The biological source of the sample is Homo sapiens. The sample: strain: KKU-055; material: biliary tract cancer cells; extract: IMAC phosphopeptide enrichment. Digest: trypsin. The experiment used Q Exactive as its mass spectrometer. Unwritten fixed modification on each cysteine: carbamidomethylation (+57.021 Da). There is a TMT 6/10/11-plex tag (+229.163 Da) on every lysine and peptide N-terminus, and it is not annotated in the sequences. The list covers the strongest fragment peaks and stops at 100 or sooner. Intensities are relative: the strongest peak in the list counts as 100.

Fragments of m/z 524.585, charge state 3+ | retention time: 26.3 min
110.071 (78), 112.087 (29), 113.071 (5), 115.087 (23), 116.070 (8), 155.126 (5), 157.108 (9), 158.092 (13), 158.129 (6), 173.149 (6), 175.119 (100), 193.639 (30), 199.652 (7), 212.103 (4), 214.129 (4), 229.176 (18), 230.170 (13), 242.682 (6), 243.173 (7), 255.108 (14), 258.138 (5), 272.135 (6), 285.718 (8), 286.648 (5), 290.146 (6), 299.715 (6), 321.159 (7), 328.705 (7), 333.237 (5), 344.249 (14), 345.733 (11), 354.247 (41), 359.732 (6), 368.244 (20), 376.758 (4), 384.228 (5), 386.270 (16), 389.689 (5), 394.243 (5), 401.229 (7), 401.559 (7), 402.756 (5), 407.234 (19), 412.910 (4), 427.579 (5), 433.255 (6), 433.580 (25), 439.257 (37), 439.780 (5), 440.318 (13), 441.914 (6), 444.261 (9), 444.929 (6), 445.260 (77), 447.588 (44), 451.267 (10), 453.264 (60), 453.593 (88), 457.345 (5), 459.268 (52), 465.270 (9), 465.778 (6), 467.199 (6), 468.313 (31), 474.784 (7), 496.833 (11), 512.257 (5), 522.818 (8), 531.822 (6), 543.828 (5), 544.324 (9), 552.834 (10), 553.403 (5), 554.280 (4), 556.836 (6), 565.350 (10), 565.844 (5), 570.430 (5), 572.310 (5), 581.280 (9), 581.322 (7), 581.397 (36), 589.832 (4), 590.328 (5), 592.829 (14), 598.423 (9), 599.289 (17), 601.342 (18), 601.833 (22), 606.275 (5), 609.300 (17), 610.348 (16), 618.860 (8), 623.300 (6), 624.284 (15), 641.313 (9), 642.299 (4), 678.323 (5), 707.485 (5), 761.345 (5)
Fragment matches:
110.071,H immonium
112.087,R-NH3 immonium
157.108,y1-H2O
158.092,y1-NH3
175.119,y1
193.639,b1²⁺
230.170,tag ion
243.173,b2²⁺
258.138,y4-H3PO4²⁺
272.135,y2-H2O
286.648,y5-H3PO4²⁺
290.146,y2
299.715,b3²⁺
359.732,b4-NH3²⁺
368.244,b4²⁺
386.270,b1
402.756,b5-H3PO4²⁺
457.345,a2
468.313,b2-NH3
570.430,a3
581.397,b3-NH3
598.423,b3
Call: RVLHS(+79.97)GS(+79.97)RDR
Estimated confidence: confident
Modifications: phosphorylation on S5 and phosphorylation on S7; Monoisotopic mass: 1570.7333 Da; Share of listed intensity explained: 30%; Bonds covered: 6 of 9; Source protein: Zinc finger CCCH domain-containing protein 13 (ZC3H13, Q5T200); Residues: 1226-1235; Species: Homo sapiens